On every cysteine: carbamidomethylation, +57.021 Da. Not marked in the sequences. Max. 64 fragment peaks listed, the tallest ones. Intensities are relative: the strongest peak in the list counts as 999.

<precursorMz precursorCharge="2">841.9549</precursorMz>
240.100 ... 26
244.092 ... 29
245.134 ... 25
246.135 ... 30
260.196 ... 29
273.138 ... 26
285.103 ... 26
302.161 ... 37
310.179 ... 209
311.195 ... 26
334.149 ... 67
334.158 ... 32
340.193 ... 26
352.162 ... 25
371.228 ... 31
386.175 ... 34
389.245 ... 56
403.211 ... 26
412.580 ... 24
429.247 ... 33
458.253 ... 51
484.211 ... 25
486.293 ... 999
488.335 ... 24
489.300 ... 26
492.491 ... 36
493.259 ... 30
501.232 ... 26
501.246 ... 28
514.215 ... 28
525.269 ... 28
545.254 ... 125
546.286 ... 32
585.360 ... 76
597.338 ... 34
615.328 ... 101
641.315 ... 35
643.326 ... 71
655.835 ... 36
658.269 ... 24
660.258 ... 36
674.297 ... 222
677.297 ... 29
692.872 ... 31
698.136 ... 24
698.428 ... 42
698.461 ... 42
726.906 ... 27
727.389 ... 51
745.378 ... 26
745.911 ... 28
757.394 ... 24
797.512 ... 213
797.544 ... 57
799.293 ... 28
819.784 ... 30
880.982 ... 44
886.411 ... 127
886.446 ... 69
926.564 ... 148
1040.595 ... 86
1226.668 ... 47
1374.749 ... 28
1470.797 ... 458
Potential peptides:
  (fo)-ALPFWNEVIVPEIK (strong)
Modifications: formylation on the N-terminus
Molecular formula: C82H123N17O21
Monoisotopic mass: 1681.9079 Da
Mass error: -7.5 ppm
Matched intensity: 69%
Bonds covered: 10 of 13
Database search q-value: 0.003
Stretches of unproven order: A1-L2, V8-I9, I13-K14
Interpreted peaks:
240.100 ... 26 <?>
244.092 ... 29 <internal NE>
245.134 ... 25 <?>
246.135 ... 30 <?>
260.196 ... 29 <y2>
273.138 ... 26 <?>
285.103 ... 26 <?>
302.161 ... 37 <?>
310.179 ... 209 <b3>
311.195 ... 26 <?>
334.149 ... 67 <?>
334.158 ... 32 <internal FW>
340.193 ... 26 <?>
352.162 ... 25 <?>
371.228 ... 31 <y3-H2O>
386.175 ... 34 <?>
389.245 ... 56 <y3>
403.211 ... 26 <?>
412.580 ... 24 <?>
429.247 ... 33 <?>
458.253 ... 51 <?>
484.211 ... 25 <?>
486.293 ... 999 <y4>
488.335 ... 24 <?>
489.300 ... 26 <?>
492.491 ... 36 <?>
493.259 ... 30 <?>
501.232 ... 26 <?>
501.246 ... 28 <?>
514.215 ... 28 <?>
525.269 ... 28 <?>
545.254 ... 125 <internal PFWN>
546.286 ... 32 <?>
585.360 ... 76 <y5>
597.338 ... 34 <?>
615.328 ... 101 <a5>
641.315 ... 35 <?>
643.326 ... 71 <b5>
655.835 ... 36 <?>
658.269 ... 24 <?>
660.258 ... 36 <?>
674.297 ... 222 <internal PFWNE>
677.297 ... 29 <?>
692.872 ... 31 <?>
698.136 ... 24 <?>
698.428 ... 42 <?>
698.461 ... 42 <?>
726.906 ... 27 <y12-H2O++>
727.389 ... 51 <y12-NH3++>
745.378 ... 26 <?>
745.911 ... 28 <?>
757.394 ... 24 <?>
797.512 ... 213 <y7>
797.544 ... 57 <?>
799.293 ... 28 <?>
819.784 ... 30 <?>
880.982 ... 44 <?>
886.411 ... 127 <b7>
886.446 ... 69 <?>
926.564 ... 148 <y8>
1040.595 ... 86 <y9>
1226.668 ... 47 <y10>
1374.749 ... 28 <?>
1470.797 ... 458 <y12>

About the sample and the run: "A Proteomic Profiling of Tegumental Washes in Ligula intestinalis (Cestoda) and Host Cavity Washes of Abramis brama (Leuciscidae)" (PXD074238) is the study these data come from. Experimental condition: extract: PBS wash with protease inhibitors. The sample was digested using trypsin. The mass spectrometer used for acquisition was timsTOF Pro.